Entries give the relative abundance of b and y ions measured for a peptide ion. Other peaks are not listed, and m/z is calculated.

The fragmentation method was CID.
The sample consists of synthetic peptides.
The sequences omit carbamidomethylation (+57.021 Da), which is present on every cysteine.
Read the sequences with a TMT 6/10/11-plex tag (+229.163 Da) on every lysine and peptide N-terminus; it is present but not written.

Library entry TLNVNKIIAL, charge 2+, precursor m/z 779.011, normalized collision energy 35
1. pk 331.2179 4 <b(1)>
2. pk 444.3019 4 <b(2)>
3. pk 558.3448 6 <b(3)>
4. pk 564.8607 25 <b(6)(2+)>
5. pk 613.9053 2 <y(9)(2+)>
6. pk 621.4027 51 <b(7)(2+)>
7. pk 657.4133 5 <b(4)>
8. pk 677.9448 100 <b(8)(2+)>
9. pk 713.4633 48 <b(9)(2+)>
10. pk 771.4562 2 <b(5)>
11. pk 786.5651 1 <y(5)>
12. pk 900.6080 7 <y(6)>
13. pk 999.6764 3 <y(7)>
14. pk 1113.7194 6 <y(8)>
15. pk 1226.8033 4 <y(9)>

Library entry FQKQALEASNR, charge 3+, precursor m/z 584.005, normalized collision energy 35
1. pk 175.1190 8 <y(1)>
2. pk 188.6006 2 <y(3)(2+)>
3. pk 288.6404 4 <y(5)(2+)>
4. pk 289.1619 2 <y(2)>
5. pk 376.1939 10 <y(3)>
6. pk 377.2386 12 <b(1)>
7. pk 431.7812 25 <b(3)(2+)>
8. pk 447.2310 37 <y(4)>
9. pk 495.8105 76 <b(4)(2+)>
10. pk 505.2972 12 <b(2)>
11. pk 531.3290 57 <b(5)(2+)>
12. pk 576.2736 18 <y(5)>
13. pk 587.8711 20 <b(6)(2+)>
14. pk 623.3593 20 <y(9)(2+)>
15. pk 652.3923 100 <b(7)(2+)>
16. pk 687.3885 49 <y(10)(2+)>
17. pk 689.3577 18 <y(6)>
18. pk 731.4269 25 <b(9)(2+)>
19. pk 760.3948 29 <y(7)>
20. pk 788.4484 80 <b(10)(2+)>
21. pk 862.5551 10 <b(3)>
22. pk 888.4534 6 <y(8)>
23. pk 990.6136 8 <b(4)>

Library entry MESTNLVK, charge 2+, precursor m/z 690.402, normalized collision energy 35
1. pk 361.2107 29 <b(1)>
2. pk 376.2757 100 <y(1)>
3. pk 475.3441 55 <y(2)>
4. pk 490.2533 65 <b(2)>
5. pk 577.2853 23 <b(3)>
6. pk 588.4282 26 <y(3)>
7. pk 678.3330 14 <b(4)>
8. pk 702.4711 20 <y(4)>
9. pk 792.3759 42 <b(5)>
10. pk 803.5188 25 <y(5)>
11. pk 890.5508 74 <y(6)>
12. pk 905.4600 61 <b(6)>
13. pk 1004.5284 71 <b(7)>
14. pk 1019.5934 45 <y(7)>

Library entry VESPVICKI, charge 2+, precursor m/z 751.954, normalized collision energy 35
1. pk 329.2386 32 <b(1)>
2. pk 431.2751 2 <y(5)(2+)>
3. pk 458.2812 79 <b(2)>
4. pk 489.3598 16 <y(2)>
5. pk 545.3132 56 <b(3)>
6. pk 642.3660 4 <b(4)>
7. pk 649.3904 54 <y(3)>
8. pk 686.4072 76 <b(8)(2+)>
9. pk 741.4344 22 <b(5)>
10. pk 762.4745 25 <y(4)>
11. pk 854.5185 30 <b(6)>
12. pk 861.5429 7 <y(5)>
13. pk 958.5957 100 <y(6)>
14. pk 1014.5491 10 <b(7)>
15. pk 1045.6277 82 <y(7)>
16. pk 1174.6703 66 <y(8)>